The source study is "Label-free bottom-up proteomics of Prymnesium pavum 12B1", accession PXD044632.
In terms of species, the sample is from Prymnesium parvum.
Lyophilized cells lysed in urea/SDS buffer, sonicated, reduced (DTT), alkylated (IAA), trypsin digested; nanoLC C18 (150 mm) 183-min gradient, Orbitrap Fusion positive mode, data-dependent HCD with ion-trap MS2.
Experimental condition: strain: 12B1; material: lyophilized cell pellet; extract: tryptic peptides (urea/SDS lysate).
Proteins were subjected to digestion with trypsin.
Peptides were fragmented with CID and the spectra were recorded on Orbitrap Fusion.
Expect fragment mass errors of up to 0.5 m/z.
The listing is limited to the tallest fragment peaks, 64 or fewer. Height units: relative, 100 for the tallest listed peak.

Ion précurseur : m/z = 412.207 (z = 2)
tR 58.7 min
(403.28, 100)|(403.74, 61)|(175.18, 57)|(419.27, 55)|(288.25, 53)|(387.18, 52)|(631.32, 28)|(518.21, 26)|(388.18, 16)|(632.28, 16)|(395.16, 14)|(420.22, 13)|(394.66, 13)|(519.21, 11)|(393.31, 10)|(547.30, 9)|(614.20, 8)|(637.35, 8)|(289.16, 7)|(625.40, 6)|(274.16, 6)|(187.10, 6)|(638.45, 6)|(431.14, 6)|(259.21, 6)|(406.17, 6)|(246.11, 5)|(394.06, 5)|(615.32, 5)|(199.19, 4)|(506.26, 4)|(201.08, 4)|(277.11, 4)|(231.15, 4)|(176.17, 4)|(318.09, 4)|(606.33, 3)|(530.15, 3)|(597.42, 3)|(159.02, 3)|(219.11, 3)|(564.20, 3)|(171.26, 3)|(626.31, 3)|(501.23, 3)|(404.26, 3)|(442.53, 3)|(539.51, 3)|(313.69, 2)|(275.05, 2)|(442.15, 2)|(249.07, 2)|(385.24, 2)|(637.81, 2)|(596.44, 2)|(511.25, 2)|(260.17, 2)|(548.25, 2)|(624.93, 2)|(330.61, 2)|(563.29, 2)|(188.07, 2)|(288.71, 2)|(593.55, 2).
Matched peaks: 175.18 [y(1)]; 246.11 [y(2)]; 393.31 [y(3)]; 506.26 [y(4)]; 637.35 [y(5)]; 187.10 [b(2)]; 318.09 [b(3)]; 431.14 [b(4)]; 631.32 [b(6)-H2O]; 159.02 [a(2)]; 403.28 [p-H2O²⁺]; 632.28 [b(6)-H2O+i]
Possible peptides:
1) GEMLFAR - strong, 90%
Mods: none
Molecular formula: C36H58N10O10S
Theoretical neutral mass: 822.4058 Da
Share of listed intensity explained: 35%
Bond coverage: 5 of 6
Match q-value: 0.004
Protein match: protein xylosyltransferase (AB1Y20_014260, A0AB34ID73)
Position in protein: 417-423
Observed mass: 822.399 Da
Residues whose order the peaks leave open: G1-E2